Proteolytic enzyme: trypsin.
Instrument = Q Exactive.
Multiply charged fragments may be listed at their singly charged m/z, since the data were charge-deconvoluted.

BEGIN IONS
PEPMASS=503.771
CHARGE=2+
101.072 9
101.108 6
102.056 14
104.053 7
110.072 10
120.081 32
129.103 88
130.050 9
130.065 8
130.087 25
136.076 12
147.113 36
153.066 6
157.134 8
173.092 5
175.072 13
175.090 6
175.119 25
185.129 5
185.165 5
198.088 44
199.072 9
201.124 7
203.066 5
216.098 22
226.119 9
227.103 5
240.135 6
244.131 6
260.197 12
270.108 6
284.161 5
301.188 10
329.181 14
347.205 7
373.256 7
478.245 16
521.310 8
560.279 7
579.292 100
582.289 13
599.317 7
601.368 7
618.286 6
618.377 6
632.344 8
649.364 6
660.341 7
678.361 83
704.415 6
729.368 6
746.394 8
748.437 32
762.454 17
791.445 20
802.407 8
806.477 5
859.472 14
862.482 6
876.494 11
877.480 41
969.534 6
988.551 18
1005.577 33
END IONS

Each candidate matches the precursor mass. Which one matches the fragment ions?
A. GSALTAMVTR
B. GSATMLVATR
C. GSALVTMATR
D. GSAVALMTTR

GSALVTMATR, option C.

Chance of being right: 99%
Marked peaks: y5 = 579.29; y6 = 678.36; b3-H2O = 198.09; y1 = 175.12; b3 = 216.10; y7 = 791.45; y4 = 478.25; b4 = 329.18; a4 = 301.19; a7 = 632.34; y3 = 347.21; b7 = 660.34; Imm-M = 104.05; y8 = 862.48